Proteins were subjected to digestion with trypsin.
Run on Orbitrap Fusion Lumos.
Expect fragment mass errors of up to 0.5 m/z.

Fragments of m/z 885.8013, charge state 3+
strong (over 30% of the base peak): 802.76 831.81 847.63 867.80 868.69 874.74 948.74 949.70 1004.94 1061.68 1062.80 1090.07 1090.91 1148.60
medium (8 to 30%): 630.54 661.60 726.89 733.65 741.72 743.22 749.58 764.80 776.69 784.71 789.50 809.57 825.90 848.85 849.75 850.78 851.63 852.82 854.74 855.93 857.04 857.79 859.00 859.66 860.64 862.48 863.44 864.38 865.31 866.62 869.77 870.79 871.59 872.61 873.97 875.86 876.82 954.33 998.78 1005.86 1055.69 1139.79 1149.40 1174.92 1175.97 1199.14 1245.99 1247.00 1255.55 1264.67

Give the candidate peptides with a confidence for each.
1) YSGGIGLTKPDYSAALITADKGDTLK (prob. 0.99)

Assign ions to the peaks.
{"1090.07": "y21(2+)", "948.74": "y9", "1061.68": "y10", "1004.94": "y19(2+)", "847.63": "y8", "1062.80": "y10 iso1", "949.70": "y9 iso1", "802.76": "y24(3+)", "831.81": "y25(3+)", "954.33": "y18(2+)", "776.69": "y7", "661.60": "y6", "1174.92": "y11 or y23(2+)", "741.72": "b15(2+)", "1245.99": "y12", "860.64": "b9-17", "854.74": "b17(2+)", "859.66": "b9-18", "749.58": "b8", "1255.55": "b25(2+)"}

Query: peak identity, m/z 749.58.
At m/z 749.58 the ion is b8, which denotes the first 8 residues (YSGGIGLT), charge 1+.

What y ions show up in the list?
y6, y7, y8, y9, y10, y12, y18, y19, y21, y24 and y25.